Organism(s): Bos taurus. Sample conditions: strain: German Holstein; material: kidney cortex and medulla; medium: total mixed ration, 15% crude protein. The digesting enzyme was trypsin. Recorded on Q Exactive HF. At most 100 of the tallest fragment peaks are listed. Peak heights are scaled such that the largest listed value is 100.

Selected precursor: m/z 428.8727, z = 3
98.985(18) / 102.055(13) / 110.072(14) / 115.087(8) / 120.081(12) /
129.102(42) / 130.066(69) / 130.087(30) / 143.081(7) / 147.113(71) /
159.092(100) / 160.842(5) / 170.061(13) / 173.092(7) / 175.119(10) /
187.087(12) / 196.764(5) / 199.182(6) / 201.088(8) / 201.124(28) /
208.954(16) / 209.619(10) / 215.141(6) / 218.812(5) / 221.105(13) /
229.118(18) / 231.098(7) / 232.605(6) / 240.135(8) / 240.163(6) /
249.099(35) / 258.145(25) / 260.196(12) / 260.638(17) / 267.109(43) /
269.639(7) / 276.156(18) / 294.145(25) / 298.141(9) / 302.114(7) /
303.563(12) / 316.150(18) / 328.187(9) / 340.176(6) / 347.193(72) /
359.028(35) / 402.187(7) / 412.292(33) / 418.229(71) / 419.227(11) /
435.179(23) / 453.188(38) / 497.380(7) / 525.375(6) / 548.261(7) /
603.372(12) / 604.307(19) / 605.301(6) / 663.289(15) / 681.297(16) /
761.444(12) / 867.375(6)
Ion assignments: y1 = 147.11 | y2 = 276.16 | y3 = 347.19 | y4 = 418.23 | y4^2+ = 209.62 | y5 = 604.31 | b2 = 267.11 | b3 = 453.19 | b5 = 681.30 | b6 = 867.38 | y1-H2O = 129.10 | y1-NH3 = 130.09 | y2-H2O = 258.15 | y5-NH3^2+ = 294.15 | b2-H2O = 249.10 | b3-H2O = 435.18 | b4-H2O = 548.26 | b5-H2O = 663.29 | a1 = 102.06 | internal-AA-CO = 115.09 | internal-AA = 143.08 | internal-AE-CO = 173.09 | internal-AE = 201.09 | internal-LD-CO = 201.12 | internal-LD = 229.12 | internal-DW = 302.11 | immonium H = 110.07 | immonium W = 159.09
Best hit: EHWLDWAAEK (0.99)
Chemical formula: C60H81N15O17; Calculated mass: 1283.5935 Da; Backbone bonds with an ion: 7 of 9; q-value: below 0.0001
Probable co-eluting peptide: KLAVISATEILK [z=3] - y2 = 260.20 | b4 = 412.29 | b5 = 525.38 | y5 = 603.37 | y7 = 761.44